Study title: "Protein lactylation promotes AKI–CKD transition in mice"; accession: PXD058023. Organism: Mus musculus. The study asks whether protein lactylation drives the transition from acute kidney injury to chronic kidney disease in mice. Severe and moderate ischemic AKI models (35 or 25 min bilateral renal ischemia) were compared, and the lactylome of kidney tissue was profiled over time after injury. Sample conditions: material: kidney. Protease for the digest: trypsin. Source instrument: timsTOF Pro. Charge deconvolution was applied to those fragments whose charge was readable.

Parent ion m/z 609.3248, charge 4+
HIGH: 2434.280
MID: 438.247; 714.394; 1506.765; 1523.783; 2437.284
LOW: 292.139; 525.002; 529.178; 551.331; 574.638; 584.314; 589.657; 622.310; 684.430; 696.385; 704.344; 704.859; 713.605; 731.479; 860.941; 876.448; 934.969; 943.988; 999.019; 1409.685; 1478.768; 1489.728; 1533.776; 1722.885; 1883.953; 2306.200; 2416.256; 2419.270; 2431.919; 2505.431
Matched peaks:
y4 438.247
y5 +L 551.331
y6 +Y 714.394
y19 2306.200
b6 684.430
b12(2+) 704.344
b13 +V 1506.765
b14(2+) +K(hib) 860.941
b15 +Y 1883.953
b16(2+) +L 999.019
b13-17 1489.728
a13 1478.768
precursor 2434.280
PGH internal 292.139
Peptide matches:
#1 KLTDIINNDHENVK(hib)YLPGHK 40%
Observed mass: 2433.270 Da